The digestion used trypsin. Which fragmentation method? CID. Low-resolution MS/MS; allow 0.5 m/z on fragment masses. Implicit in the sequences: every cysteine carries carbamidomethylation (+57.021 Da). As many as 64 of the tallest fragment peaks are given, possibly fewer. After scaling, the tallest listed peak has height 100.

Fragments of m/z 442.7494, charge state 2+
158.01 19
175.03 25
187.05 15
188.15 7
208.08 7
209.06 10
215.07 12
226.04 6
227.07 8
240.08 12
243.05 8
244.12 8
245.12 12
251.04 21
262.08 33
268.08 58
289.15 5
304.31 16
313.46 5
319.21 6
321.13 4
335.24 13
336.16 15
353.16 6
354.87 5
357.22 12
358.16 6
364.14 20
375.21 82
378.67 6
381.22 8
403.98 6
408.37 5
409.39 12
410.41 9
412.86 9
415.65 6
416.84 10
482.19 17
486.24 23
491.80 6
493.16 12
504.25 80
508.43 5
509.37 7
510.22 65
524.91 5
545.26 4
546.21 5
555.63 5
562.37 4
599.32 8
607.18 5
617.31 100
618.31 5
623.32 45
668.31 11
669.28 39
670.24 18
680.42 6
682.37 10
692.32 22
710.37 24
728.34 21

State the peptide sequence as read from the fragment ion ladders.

The neutral mass is 883.484 Da for the 2+ precursor at m/z 442.7494.

Series: y; read from: C-terminus; start: water plus a proton (19.018):
y1 175.03: +156.01 = R
y2 262.08: +87.05 = S
y3 375.21: +113.13 = L/I
y4 504.25: +129.04 = E
y5 617.31: +113.06 = L/I
Mass difference, last y ion to MH+: 267.18 = an open gap

The b-ion series, read from the N-terminus, with a start of 1.007 (one proton):
b ion 268.08: +267.07 = an open gap
b ion 381.22: +113.14 = L/I
b ion 510.22: +129.00 = E
b ion 623.32: +113.10 = L/I
b ion 710.37: +87.05 = S
From the end of the b ladder to the whole peptide (MH+, less water): 156.11 = R

Reading, N- to C-terminus: <gap 267.07>LELSR (unresolved stretches are given as masses). Any L could be I.

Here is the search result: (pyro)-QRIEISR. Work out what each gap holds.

The gap of 267.07 is (pyro)-QR, calculated 267.133.
Its calculated mass is 883.488 Da, and the precursor gives 883.484.

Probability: 99%
Marked peaks: y(5) (617.31), y(3) (375.21), y(4) (504.25), b(4) (510.22), b(2) (268.08), b(5) (623.32), y(2) (262.08), y(1) (175.03), b(6) (710.37), y(4)-H2O (486.24), b(6)-H2O (692.32), b(2)-NH3 (251.04), b(3)-NH3 (364.14), y(1)-NH3 (158.01), a(4) (482.19), a(2) (240.08), y(3)-H2O (357.22), y(2)-NH3 (245.12), b(4)-NH3 (493.16), a(6) (682.37), y(5)-H2O (599.32), b(3) (381.22), a(3) (353.16), y(5) M+1 (618.31)